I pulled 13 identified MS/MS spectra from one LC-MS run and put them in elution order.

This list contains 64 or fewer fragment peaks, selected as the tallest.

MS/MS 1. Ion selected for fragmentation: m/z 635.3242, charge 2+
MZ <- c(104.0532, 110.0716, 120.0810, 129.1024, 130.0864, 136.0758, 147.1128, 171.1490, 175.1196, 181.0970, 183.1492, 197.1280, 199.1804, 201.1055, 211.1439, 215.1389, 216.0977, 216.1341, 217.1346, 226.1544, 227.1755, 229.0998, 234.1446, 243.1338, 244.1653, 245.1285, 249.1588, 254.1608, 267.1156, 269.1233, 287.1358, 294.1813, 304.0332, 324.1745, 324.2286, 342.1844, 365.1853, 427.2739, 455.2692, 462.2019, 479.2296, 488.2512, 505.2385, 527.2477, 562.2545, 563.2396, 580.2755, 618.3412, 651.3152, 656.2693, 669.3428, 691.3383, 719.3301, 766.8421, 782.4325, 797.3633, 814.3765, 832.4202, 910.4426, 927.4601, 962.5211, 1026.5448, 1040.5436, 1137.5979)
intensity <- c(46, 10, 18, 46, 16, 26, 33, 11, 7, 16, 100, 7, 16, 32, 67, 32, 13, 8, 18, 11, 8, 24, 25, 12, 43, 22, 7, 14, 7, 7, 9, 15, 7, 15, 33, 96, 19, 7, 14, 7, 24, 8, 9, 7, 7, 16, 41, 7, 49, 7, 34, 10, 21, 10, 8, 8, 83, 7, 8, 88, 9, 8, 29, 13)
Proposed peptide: MPILYATNMSK as its M+1 isotope
P(correct): 0.99
Mods: none | Calculated monoisotopic mass: 1267.6305 Da | Backbone bonds with an ion: 10 of 10
Ion assignments:
147.11: y1+
234.14: y2+
365.19: y3+
479.23: y4+
580.28: y5+
651.32: y6+
814.38: y7+
927.46: y8+
1040.54: y9+
1137.60: y10+
229.10: b2+
342.18: b3+
455.27: b4+
129.10: y1-H2O+
130.09: y1-NH3+
216.13: y2-H2O+
462.20: y4-NH3+
910.44: y8-NH3+
324.17: b3-H2O+
201.11: a2+
427.27: a4+
183.15: PI-CO internal
199.18: IL-CO internal
211.14: PI internal
216.10: TN internal
227.18: IL internal
269.12: ATN-H2O internal
287.14: ATN internal
324.23: PIL internal
104.05: M immonium
136.08: Y immonium

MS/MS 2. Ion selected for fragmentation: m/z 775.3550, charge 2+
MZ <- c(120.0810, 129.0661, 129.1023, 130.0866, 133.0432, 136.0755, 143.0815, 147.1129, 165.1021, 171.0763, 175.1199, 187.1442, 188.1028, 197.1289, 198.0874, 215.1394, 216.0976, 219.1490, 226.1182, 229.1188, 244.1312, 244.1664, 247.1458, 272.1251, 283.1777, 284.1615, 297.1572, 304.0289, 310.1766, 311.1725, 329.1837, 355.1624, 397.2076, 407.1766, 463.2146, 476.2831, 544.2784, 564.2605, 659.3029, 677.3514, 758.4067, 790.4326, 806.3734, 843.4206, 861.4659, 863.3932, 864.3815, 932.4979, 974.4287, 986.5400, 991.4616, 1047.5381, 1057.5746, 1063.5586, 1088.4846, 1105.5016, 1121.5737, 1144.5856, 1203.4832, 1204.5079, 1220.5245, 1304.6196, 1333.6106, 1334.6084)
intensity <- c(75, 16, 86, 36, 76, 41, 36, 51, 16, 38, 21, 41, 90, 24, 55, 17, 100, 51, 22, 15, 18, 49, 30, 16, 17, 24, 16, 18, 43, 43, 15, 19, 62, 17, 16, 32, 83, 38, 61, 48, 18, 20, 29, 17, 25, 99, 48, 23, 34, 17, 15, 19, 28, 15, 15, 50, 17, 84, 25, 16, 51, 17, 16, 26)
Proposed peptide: NTLDNQGFDFSYK as its M+1 isotope
P(correct): 0.99
Mods: none | Calculated monoisotopic mass: 1547.6892 Da | Backbone bonds with an ion: 11 of 12
Ion assignments:
147.11: y1+
310.18: y2+
397.21: y3+
544.28: y4+
659.30: y5+
806.37: y6+
863.39: y7+
991.46: y8+
1105.50: y9+
1220.52: y10+
1333.61: y11+
216.10: b2+
329.18: b3+
129.10: y1-H2O+
130.09: y1-NH3+
974.43: y8-NH3+
1088.48: y9-NH3+
1203.48: y10-NH3+
198.09: b2-H2O+
311.17: b3-H2O+
188.10: a2+
187.14: TL-CO internal
197.13: TL-H2O internal
215.14: TL internal
229.12: LD internal
120.08: F immonium
136.08: Y immonium
1334.61: y11+ isotope

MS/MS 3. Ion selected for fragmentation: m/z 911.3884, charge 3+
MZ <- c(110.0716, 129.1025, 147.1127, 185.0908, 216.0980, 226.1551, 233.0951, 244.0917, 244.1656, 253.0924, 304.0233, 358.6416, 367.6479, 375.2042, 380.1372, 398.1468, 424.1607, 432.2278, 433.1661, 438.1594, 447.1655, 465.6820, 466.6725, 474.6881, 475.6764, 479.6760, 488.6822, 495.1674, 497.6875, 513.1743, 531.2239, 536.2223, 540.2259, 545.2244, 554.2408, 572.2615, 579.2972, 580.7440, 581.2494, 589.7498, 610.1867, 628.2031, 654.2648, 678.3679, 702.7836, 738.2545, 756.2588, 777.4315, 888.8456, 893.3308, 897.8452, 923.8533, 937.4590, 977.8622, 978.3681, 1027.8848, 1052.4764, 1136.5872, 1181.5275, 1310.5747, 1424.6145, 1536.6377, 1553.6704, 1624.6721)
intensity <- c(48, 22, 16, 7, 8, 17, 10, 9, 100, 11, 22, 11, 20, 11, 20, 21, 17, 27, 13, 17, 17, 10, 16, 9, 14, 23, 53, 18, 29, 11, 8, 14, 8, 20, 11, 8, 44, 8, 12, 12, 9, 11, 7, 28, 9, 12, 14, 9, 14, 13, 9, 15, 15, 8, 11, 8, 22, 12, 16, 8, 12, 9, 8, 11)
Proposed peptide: EMHDN(deam)GAHTLAENEEDC(cam)VVFGMPK as its M+1 isotope
P(correct): 0.90
Mods: deamidation on N5 and carbamidomethylation on C17 | Calculated monoisotopic mass: 2730.1360 Da | Backbone bonds with an ion: 20 of 23
Ion assignments:
147.11: y1+
244.17: y2+
375.20: y3+
432.23: y4+
579.30: y5+
678.37: y6+
777.43: y7+
937.46: y8+
1052.48: y9+
1181.53: y10+
1310.57: y11+
1424.61: y12+
1553.67: y13+
1624.67: y14+
398.15: b3+
513.17: b4+
628.20: b5+
756.26: b7+
893.33: b8+
447.17: b8++
497.69: b9++
554.24: b10++
589.75: b11++
654.26: b12++
897.85: b16++
977.86: b17++
129.10: y1-H2O+
226.16: y2-H2O+
1536.64: y13-NH3+
380.14: b3-H2O+
495.17: b4-H2O+
610.19: b5-H2O+
738.25: b7-H2O+
438.16: b8-H2O++
488.68: b9-H2O++
545.22: b10-H2O++
580.74: b11-H2O++
702.78: b13-NH3++
888.85: b16-H2O++
233.10: a2+
216.10: EN-CO internal
244.09: EN internal
253.09: HD internal
110.07: H immonium
581.25: b11-H2O++ isotope
978.37: b17++ isotope

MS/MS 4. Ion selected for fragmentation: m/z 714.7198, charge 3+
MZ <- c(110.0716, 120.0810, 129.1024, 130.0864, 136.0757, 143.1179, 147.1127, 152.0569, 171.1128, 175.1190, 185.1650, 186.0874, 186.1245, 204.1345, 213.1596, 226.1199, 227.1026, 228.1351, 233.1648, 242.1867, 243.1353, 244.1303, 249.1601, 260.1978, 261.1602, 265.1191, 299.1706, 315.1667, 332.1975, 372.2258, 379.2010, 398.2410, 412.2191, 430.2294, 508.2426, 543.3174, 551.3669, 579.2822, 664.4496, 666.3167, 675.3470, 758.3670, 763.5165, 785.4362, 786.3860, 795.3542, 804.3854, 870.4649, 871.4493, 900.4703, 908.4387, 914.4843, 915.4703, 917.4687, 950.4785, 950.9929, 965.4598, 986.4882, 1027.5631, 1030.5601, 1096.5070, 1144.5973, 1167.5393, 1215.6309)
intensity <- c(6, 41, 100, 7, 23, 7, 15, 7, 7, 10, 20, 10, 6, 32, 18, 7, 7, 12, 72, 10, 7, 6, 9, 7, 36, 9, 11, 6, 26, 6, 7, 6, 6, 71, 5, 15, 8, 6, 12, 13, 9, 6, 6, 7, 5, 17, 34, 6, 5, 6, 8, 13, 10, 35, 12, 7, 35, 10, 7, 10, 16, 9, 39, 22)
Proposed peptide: LKANDESIDKLEEILPEGK as its M+1 isotope
P(correct): 0.99
Mods: none | Calculated monoisotopic mass: 2140.1263 Da | Backbone bonds with an ion: 11 of 18
Ion assignments:
147.11: y1+
204.13: y2+
430.23: y4+
543.32: y5+
785.44: y7+
914.48: y8+
1027.56: y9+
950.48: y17++
242.19: b2+
758.37: b7+
871.45: b8+
986.49: b9+
129.10: y1-H2O+
130.09: y1-NH3+
186.12: y2-H2O+
315.17: y3-H2O+
412.22: y4-H2O+

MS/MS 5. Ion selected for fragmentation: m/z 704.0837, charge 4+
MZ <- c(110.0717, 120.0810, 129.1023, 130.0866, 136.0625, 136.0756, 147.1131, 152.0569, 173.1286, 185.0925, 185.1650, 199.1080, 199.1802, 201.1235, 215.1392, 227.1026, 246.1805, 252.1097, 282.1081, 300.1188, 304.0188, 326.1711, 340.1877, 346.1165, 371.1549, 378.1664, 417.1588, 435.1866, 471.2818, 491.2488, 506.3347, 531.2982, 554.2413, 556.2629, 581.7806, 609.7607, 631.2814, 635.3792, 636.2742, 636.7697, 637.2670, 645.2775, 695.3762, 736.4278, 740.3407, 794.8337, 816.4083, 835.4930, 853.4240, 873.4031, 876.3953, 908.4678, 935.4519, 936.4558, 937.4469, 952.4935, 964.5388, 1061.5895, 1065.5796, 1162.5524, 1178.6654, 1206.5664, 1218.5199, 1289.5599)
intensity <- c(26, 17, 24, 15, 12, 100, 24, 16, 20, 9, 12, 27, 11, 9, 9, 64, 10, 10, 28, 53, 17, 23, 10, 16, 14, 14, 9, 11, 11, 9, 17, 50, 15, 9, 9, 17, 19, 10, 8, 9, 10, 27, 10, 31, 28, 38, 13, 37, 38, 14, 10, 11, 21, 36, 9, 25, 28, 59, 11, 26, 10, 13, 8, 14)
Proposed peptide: HNKYC(cam)GIC(cam)GQAPSDYPEVTEFLVK as its M+1 isotope
P(correct): 0.99
Mods: carbamidomethylation on C5 and carbamidomethylation on C8 | Calculated monoisotopic mass: 2811.2996 Da | Backbone bonds with an ion: 13 of 23
Ion assignments:
147.11: y1+
246.18: y2+
506.33: y4+
635.38: y5+
736.43: y6+
835.49: y7+
964.54: y8+
1061.59: y9+
531.30: y9++
252.11: b2+
873.40: b7+
1218.52: b10+
609.76: b10++
1289.56: b11+
645.28: b11++
794.83: b14++
129.10: y1-H2O+
130.09: y1-NH3+
853.42: y15-NH3++
636.27: b11-H2O++
636.77: b11-NH3++
173.13: VT-CO internal
185.09: PS internal
199.11: PE-CO internal
201.12: VT internal
227.10: PE internal
282.11: PSD-H2O internal
300.12: PSD internal
326.17: PEV internal
346.12: C(cam)GQ internal
371.15: APSD internal
378.17: TEF internal
417.16: C(cam)GQA internal
491.25: TEFL internal
556.26: PEVTE internal
110.07: H immonium
120.08: F immonium
136.08: Y immonium
637.27: b11-NH3++ isotope

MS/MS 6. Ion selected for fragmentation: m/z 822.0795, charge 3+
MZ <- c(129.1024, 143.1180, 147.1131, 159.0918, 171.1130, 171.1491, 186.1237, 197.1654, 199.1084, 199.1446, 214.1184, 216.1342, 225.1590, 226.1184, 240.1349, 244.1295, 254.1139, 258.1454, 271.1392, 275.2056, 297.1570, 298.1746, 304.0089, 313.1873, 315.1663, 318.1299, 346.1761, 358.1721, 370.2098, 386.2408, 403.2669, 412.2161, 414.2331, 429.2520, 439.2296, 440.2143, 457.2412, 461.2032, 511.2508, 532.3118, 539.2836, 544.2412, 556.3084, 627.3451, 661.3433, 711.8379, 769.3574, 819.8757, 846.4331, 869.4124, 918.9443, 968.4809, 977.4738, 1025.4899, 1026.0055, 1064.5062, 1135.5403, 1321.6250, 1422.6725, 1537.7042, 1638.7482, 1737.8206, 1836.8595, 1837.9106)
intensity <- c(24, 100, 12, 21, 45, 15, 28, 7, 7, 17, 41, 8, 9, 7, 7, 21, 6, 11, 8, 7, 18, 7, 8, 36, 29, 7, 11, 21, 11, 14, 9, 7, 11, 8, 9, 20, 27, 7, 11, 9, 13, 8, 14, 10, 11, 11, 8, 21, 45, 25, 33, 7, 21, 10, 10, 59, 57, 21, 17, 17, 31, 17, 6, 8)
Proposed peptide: AVSGVNVVVTDTWASMGQEEQKK as its M+1 isotope
P(correct): 0.99
Mods: none | Calculated monoisotopic mass: 2462.2111 Da | Backbone bonds with an ion: 19 of 22
Ion assignments:
147.11: y1+
275.21: y2+
403.27: y3+
532.31: y4+
846.43: y7+
977.47: y8+
1064.51: y9+
1135.54: y10+
1321.63: y11+
1422.67: y12+
711.84: y12++
1537.70: y13+
769.36: y13++
1638.75: y14+
819.88: y14++
1737.82: y15+
869.41: y15++
918.94: y16++
968.48: y17++
1025.49: y18++
171.11: b2+
258.15: b3+
315.17: b4+
414.23: b5+
627.35: b7+
129.10: y1-H2O+
386.24: y3-NH3+
240.13: b3-H2O+
297.16: b4-H2O+
511.25: b6-NH3+
143.12: a2+
171.15: VV-CO internal
186.12: VN-CO internal
199.14: VV internal
214.12: VN internal
226.12: VSG-H2O internal
244.13: VSG internal
271.14: GVN internal
313.19: VNV internal
318.13: TDT internal
358.17: SGVN internal
370.21: GVNV internal
159.09: W immonium

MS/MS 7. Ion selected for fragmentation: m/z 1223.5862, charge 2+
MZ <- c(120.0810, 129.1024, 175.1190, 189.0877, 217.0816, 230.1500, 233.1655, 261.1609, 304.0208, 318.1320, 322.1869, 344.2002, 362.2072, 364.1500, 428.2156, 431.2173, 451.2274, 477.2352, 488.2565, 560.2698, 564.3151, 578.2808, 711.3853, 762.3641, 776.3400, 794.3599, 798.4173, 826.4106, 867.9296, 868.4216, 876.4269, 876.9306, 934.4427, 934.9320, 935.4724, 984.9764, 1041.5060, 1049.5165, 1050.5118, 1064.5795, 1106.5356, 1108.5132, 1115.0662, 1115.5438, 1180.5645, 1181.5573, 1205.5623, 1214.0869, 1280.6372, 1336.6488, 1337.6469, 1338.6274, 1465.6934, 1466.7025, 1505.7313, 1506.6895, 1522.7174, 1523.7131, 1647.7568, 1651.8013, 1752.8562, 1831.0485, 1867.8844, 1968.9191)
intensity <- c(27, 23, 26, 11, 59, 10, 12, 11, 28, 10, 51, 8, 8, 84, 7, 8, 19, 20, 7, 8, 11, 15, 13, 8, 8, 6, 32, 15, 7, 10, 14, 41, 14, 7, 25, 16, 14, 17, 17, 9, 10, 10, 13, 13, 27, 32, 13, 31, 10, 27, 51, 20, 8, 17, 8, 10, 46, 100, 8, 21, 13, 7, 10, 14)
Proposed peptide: SEFLTDTKGEGVMN(deam)HSFLEFR as its M+1 isotope
P(correct): 0.85
Other contenders: another sequence or form - 0.15
Mods: deamidation on N14 | Calculated monoisotopic mass: 2444.1318 Da | Backbone bonds with an ion: 18 of 20
Ion assignments:
175.12: y1+
322.19: y2+
451.23: y3+
564.32: y4+
711.39: y5+
798.42: y6+
935.47: y7+
1050.51: y8+
1181.56: y9+
1337.65: y11+
1466.70: y12+
1523.71: y13+
762.36: y13++
1651.80: y14+
826.41: y14++
1752.86: y15+
876.93: y15++
1867.88: y16+
934.44: y16++
1968.92: y17+
984.98: y17++
1041.51: y18++
217.08: b2+
364.15: b3+
477.24: b4+
578.28: b5+
794.36: b7+
1108.51: b10+
1647.76: b15+
1506.69: y13-NH3+
867.93: y15-H2O++
868.42: y15-NH3++
1106.54: y19-NH3++
560.27: b5-H2O+
776.34: b7-H2O+
189.09: a2+
1214.09: parent-H2O++
230.15: TK internal
233.17: FL-CO internal
261.16: FL internal
318.13: TDT internal
344.20: FLT-H2O internal
362.21: FLT internal
431.22: LTDT internal
120.08: F immonium

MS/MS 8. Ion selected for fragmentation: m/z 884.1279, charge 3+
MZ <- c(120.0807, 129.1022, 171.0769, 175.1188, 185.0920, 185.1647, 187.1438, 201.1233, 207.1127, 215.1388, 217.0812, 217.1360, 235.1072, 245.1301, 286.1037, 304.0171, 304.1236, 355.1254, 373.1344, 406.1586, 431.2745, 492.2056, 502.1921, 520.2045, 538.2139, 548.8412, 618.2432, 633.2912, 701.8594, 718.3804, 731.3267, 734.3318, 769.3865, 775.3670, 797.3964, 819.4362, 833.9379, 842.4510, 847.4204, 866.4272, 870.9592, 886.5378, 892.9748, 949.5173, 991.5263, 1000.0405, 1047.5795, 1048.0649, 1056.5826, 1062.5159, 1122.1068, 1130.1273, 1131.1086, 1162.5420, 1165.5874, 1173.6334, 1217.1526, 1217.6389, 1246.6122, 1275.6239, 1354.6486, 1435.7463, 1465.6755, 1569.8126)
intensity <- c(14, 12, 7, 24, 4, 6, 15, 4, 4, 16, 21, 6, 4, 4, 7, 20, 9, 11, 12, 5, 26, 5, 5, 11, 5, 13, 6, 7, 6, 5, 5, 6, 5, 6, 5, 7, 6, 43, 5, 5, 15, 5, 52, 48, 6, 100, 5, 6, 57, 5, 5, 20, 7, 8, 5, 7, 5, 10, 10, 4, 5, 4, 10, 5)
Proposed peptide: TDSSFLTITPAIRPFGENVGDQKR as its M+1 isotope
P(correct): 0.99
Mods: none | Calculated monoisotopic mass: 2648.3558 Da | Backbone bonds with an ion: 12 of 23
Ion assignments:
175.12: y1+
431.27: y3+
1246.61: y11+
701.86: y12++
842.45: y15++
892.97: y16++
949.52: y17++
1000.04: y18++
1056.58: y19++
1130.13: y20++
1173.63: y21++
1217.15: y22++
217.08: b2+
538.21: b5+
1569.81: y14-NH3+
833.94: y15-NH3++
991.53: y18-NH3++
1047.58: y19-H2O++
1048.06: y19-NH3++
286.10: b3-H2O+
373.13: b4-H2O+
520.20: b5-H2O+
633.29: b6-H2O+
734.33: b7-H2O+
847.42: b8-H2O+
187.14: LT-CO internal
207.11: SF-CO internal
215.14: LT internal
217.14: PF-CO internal
235.11: SF internal
245.13: PF internal
120.08: F immonium

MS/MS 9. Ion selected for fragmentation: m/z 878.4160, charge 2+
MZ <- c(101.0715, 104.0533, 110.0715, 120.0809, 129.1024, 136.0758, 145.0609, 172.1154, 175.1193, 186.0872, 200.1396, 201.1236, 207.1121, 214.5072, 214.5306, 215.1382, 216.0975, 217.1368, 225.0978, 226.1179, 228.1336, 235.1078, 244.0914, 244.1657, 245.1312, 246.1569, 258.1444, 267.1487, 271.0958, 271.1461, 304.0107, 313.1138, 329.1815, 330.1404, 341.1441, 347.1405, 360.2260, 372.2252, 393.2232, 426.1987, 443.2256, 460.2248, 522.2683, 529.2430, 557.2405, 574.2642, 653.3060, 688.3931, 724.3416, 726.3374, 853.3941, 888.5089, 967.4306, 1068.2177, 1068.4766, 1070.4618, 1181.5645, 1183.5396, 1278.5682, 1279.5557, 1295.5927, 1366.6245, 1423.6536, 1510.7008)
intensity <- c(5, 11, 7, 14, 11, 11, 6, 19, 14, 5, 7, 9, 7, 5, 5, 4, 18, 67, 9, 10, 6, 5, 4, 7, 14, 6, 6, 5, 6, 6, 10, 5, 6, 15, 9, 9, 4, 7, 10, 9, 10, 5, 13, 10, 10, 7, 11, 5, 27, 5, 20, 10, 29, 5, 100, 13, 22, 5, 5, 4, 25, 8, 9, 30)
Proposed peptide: MISGANITNEAMEFAR as its M+1 isotope
P(correct): 0.99
Mods: none | Calculated monoisotopic mass: 1753.8127 Da | Backbone bonds with an ion: 14 of 15
Ion assignments:
175.12: y1+
246.16: y2+
393.22: y3+
522.27: y4+
653.31: y5+
724.34: y6+
853.39: y7+
967.43: y8+
1068.48: y9+
1181.56: y10+
1295.59: y11+
1366.62: y12+
1423.65: y13+
1510.70: y14+
245.13: b2+
460.22: b5+
574.26: b6+
1278.57: y11-NH3+
557.24: b6-NH3+
217.14: a2+
145.06: SG internal
186.09: AN internal
200.14: NI-CO internal
201.12: IS internal
215.14: IT internal
216.10: TN internal
228.13: NI internal
244.09: NE internal
258.14: ISG internal
329.18: NIT internal
330.14: SGAN internal
443.23: NITN internal
104.05: M immonium
120.08: F immonium

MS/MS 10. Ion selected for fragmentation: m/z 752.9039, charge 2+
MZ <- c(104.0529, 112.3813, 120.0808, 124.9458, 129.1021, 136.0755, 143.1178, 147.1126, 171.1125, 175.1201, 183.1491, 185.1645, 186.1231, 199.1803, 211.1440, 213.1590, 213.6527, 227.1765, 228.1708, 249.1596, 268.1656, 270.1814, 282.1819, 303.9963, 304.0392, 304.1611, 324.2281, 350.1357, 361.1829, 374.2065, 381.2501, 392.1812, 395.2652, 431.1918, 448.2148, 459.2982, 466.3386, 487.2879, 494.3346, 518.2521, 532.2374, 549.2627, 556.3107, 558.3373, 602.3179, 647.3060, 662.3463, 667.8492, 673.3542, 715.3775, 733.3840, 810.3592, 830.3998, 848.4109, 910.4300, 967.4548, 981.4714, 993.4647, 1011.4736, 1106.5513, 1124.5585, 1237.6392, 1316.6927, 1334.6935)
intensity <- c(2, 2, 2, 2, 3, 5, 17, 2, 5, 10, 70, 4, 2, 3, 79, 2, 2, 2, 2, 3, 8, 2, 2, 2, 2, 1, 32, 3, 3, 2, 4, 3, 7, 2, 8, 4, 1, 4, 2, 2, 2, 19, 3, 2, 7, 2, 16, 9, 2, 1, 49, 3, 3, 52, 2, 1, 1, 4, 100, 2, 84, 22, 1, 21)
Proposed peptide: AVPLLYN(deam)ALTSGER
P(correct): 0.99
Mods: deamidation on N7 | Calculated monoisotopic mass: 1503.7933 Da | Precursor mass error: -0.0 ppm | Backbone bonds with an ion: 12 of 13
Ion assignments:
175.12: y1+
304.16: y2+
361.18: y3+
448.21: y4+
549.26: y5+
662.35: y6+
733.38: y7+
848.41: y8+
1011.47: y9+
1124.56: y10+
1237.64: y11+
1334.69: y12+
667.85: y12++
171.11: b2+
268.17: b3+
381.25: b4+
494.33: b5+
431.19: y4-NH3+
532.24: y5-NH3+
715.38: y7-H2O+
830.40: y8-H2O+
993.46: y9-H2O+
1106.55: y10-H2O+
1316.69: y12-H2O+
143.12: a2+
466.34: a5+
183.15: PL-CO internal
199.18: LL-CO internal
211.14: PL internal
227.18: LL internal
324.23: PLL internal
350.14: YN(deam)A internal
392.18: LYN(deam) internal
487.29: PLLY internal
602.32: PLLYN(deam) internal
673.35: PLLYN(deam)A internal
136.08: Y immonium

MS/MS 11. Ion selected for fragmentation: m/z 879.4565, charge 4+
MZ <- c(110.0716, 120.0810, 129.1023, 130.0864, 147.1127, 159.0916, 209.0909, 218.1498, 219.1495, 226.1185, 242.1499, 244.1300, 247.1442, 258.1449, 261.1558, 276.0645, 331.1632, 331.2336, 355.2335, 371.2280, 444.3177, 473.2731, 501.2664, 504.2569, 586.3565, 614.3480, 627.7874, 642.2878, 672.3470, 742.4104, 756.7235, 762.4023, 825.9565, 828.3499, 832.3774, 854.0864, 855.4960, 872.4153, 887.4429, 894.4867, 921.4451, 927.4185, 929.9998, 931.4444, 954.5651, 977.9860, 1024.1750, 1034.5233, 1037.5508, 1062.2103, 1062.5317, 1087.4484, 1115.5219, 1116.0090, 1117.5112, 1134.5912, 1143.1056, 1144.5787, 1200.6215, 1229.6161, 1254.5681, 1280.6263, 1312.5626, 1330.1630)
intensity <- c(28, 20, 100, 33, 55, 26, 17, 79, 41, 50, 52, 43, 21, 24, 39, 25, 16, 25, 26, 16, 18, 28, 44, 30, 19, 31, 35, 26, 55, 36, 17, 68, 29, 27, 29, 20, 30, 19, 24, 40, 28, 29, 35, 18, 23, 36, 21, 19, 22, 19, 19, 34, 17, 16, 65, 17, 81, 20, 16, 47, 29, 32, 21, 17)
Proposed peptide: DKSGIIQLVC(cam)DPNSQAHSIASSVRDEYVLIAK as its M+1 isotope
P(correct): 0.99
Mods: carbamidomethylation on C10 | Calculated monoisotopic mass: 3512.7933 Da | Backbone bonds with an ion: 17 of 31
Ion assignments:
147.11: y1+
218.15: y2+
331.23: y3+
444.32: y4+
825.96: y15++
894.49: y16++
930.00: y17++
1037.55: y19++
1143.11: y21++
762.40: y21+++
1200.62: y22++
1280.63: y23++
854.09: y23+++
1330.16: y24++
244.13: b2+
331.16: b3+
501.27: b5+
614.35: b6+
742.41: b7+
855.50: b8+
954.57: b9+
1229.62: b11+
1024.18: b28+++
129.10: y1-H2O+
130.09: y1-NH3+
1134.59: y21-NH3++
226.12: b2-H2O+
473.27: a5+
586.36: a6+
242.15: IQ internal
258.14: SGI internal
276.06: C(cam)D internal
355.23: IIQ internal
371.23: SGII internal
110.07: H immonium

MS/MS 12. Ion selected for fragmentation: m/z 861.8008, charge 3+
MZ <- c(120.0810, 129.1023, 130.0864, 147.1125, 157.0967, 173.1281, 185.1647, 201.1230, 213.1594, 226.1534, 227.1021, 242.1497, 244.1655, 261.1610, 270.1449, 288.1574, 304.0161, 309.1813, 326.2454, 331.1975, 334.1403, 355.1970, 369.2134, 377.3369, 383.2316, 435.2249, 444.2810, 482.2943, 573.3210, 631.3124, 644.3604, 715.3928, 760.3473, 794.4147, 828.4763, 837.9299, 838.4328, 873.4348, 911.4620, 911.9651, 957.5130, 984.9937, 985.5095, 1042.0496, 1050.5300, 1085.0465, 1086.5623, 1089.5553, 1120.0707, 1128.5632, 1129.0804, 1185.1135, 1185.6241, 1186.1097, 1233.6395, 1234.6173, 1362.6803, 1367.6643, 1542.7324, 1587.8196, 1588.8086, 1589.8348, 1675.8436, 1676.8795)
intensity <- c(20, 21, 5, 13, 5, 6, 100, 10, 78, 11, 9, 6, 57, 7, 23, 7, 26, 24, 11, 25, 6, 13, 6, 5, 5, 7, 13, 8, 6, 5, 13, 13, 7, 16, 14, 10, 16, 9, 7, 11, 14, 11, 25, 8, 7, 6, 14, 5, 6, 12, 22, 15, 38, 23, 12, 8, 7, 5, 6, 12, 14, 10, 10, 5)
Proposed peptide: IVLSSIFFSPEKFEEIAAELSPK as its M+2 isotope
P(correct): 0.99
Mods: none | Calculated monoisotopic mass: 2580.3727 Da | Backbone bonds with an ion: 18 of 22
Ion assignments:
147.11: y1+
244.17: y2+
331.20: y3+
444.28: y4+
573.32: y5+
644.36: y6+
715.39: y7+
828.48: y8+
957.51: y9+
1086.56: y10+
1233.64: y11+
1587.82: y14+
794.41: y14++
837.93: y15++
911.46: y16++
984.99: y17++
1085.05: y19++
1128.56: y20++
1185.11: y21++
213.16: b2+
326.25: b3+
129.10: y1-H2O+
130.09: y1-NH3+
226.15: y2-H2O+
157.10: y3-H2O++
1120.07: y20-NH3++
482.29: b5-H2O+
185.16: a2+
173.13: LS-CO internal
201.12: LS internal
227.10: PE internal
261.16: IF internal
355.20: PEK internal
435.22: SSIF internal
760.35: PEKFEE internal
120.08: F immonium
838.43: y15++ isotope
911.97: y16++ isotope
1185.62: y21++ isotope

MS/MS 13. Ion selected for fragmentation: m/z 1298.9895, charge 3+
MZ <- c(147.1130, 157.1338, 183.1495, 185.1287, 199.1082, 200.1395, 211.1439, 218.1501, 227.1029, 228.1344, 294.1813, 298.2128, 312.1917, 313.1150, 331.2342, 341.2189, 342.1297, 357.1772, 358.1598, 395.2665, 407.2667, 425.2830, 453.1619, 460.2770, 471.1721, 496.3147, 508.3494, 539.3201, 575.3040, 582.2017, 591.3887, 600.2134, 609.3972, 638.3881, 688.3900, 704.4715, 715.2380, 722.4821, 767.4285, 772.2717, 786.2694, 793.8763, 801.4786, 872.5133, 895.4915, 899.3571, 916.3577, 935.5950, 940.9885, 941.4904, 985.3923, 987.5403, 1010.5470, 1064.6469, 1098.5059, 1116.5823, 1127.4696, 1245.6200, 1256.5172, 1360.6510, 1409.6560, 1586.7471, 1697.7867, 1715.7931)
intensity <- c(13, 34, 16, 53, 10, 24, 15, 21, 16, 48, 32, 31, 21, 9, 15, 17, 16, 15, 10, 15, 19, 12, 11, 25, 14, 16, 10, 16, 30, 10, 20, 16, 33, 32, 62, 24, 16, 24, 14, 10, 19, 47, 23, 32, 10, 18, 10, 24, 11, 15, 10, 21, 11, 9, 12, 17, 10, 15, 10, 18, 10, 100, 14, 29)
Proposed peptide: AILPLTINVEQDSQDSILNIEPEDEEDAILDELAK as its M+2 isotope
P(correct): 0.98
Mods: none | Calculated monoisotopic mass: 3891.9365 Da | Backbone bonds with an ion: 21 of 34
Ion assignments:
147.11: y1+
218.15: y2+
331.23: y3+
460.28: y4+
575.30: y5+
688.39: y6+
801.48: y7+
872.51: y8+
987.54: y9+
1116.58: y10+
1245.62: y11+
1360.65: y12+
1586.75: y14+
793.88: y14++
1715.79: y15+
185.13: b2+
298.21: b3+
395.27: b4+
508.35: b5+
609.40: b6+
722.48: b7+
935.60: b9+
200.14: y2-H2O+
1697.79: y15-H2O+
591.39: b6-H2O+
704.47: b7-H2O+
157.13: a2+
183.15: LP-CO internal
199.11: EP-CO internal
211.14: LP internal
227.10: EP internal
228.13: IN internal
294.18: PLT-H2O internal
312.19: PLT internal
341.22: ILN internal
342.13: PED internal
357.18: VEQ internal
358.16: LDE internal
471.17: EPED internal
539.32: PLTIN internal
600.21: PEDEE internal
638.39: PLTINV internal
715.24: PEDEED internal

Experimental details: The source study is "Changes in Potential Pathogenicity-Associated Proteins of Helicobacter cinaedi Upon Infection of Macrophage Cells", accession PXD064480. The sample is from Helicobacter cinaedi CCUG 18818 = ATCC BAA-847. Sample details: strain: ATCC BAA-847. Enzyme: trypsin. Instrument | Q Exactive HF.